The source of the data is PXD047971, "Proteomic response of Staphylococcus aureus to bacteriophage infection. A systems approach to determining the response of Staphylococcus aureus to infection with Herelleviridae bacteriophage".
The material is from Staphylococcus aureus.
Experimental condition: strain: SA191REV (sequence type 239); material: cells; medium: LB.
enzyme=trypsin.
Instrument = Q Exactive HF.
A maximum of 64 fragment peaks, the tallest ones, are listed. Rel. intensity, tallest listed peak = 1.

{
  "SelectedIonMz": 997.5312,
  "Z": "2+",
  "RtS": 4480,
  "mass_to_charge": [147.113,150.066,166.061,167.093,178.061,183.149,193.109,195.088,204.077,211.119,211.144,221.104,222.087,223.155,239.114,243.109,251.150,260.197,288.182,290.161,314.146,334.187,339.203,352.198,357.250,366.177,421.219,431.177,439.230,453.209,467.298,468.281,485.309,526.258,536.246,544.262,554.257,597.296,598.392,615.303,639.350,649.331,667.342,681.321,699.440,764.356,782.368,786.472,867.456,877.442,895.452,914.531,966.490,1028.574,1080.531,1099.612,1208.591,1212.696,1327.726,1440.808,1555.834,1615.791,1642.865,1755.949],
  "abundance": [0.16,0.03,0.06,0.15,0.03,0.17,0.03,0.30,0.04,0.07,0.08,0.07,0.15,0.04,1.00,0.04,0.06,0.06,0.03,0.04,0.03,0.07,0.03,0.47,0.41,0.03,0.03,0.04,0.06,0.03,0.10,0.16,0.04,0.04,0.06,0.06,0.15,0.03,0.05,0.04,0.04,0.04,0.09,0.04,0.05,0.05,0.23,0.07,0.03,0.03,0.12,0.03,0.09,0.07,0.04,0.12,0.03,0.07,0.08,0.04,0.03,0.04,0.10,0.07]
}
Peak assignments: y1 +K 147.113; y2 +I 260.197; y3 +P 357.250; y4 +Q 485.309; y5 +L 598.392; y6 +T 699.440; y7 +S 786.472; y8 +Q 914.531; y9 +N 1028.574; y10 +A 1099.612; y11 +I 1212.696; y12 +D 1327.726; y13 +L 1440.808; y14 +D 1555.834; y15 +S 1642.865; y16 +L 1755.949; b2 +TH 239.114; b3 +L 352.198; b4 +S 439.230; b5 +D 554.257; b6 +L 667.342; b7 +D 782.368; b8 +I 895.452; b9 +A 966.490; b10 +N 1080.531; b11 +Q 1208.591; y4-18 467.298; y4-17 468.281; b2-18 221.104; b3-18 334.187; b4-18 421.219; b5-18 536.246; b6-18 649.331; b7-18 764.356; b8-18 877.442; a2 211.119; a6 639.350; a8 867.456; int(PI-28) 183.149; int(PI) 211.144; int(HL-28) 223.155; int(NQ) 243.109; int(HL) 251.150; int(ANQ) 314.146; int(LQP) 339.203; int(SDLD) 431.177; int(HLSD) 453.209
Candidates, best first:
  THLSDLDIANQSTLQPIK	99%
Modifications: none; Formula: C86H144N24O30; Theoretical neutral mass: 1993.0480 Da; Precursor mass error: -0.1 ppm; Bonds covered: 16 of 17; Neutral mass: 1993.048 Da